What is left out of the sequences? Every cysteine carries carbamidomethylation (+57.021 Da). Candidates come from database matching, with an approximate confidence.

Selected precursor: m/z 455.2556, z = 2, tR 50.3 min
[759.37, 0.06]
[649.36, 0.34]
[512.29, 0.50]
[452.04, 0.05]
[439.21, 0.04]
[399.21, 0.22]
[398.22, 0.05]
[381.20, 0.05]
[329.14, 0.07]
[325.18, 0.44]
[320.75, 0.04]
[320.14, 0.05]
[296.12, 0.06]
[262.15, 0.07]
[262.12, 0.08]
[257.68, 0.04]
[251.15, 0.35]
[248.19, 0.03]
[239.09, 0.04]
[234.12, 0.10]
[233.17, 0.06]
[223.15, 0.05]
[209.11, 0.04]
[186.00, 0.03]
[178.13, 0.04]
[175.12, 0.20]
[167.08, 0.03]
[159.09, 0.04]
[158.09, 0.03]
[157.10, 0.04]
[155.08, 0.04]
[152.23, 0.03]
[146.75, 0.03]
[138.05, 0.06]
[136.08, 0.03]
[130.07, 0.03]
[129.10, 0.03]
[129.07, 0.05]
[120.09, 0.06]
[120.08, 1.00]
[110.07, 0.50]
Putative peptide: FLHLHSR (0.99)
PTMs: none
Calculated monoisotopic mass: 908.4981 Da
Precursor mass error: -1.6 ppm
Protein match: Alpha-2,8-sialyltransferase 8E (ST8SIA5, O15466)
Residues the ladder does not order: F1-L2
Labelled peaks:
  110.07 imm H
  120.08 imm F
  158.09 y1-NH3
  175.12 y1
  223.15 int(LH-CO)
  233.17 a2
  251.15 int(LH)
  262.15 y2
  325.18 y5²⁺
  381.20 y3-H2O
  398.22 b3
  399.21 y3
  512.29 y4
  649.36 y5

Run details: The sample comes from Homo sapiens. Fragmentation mode: HCD.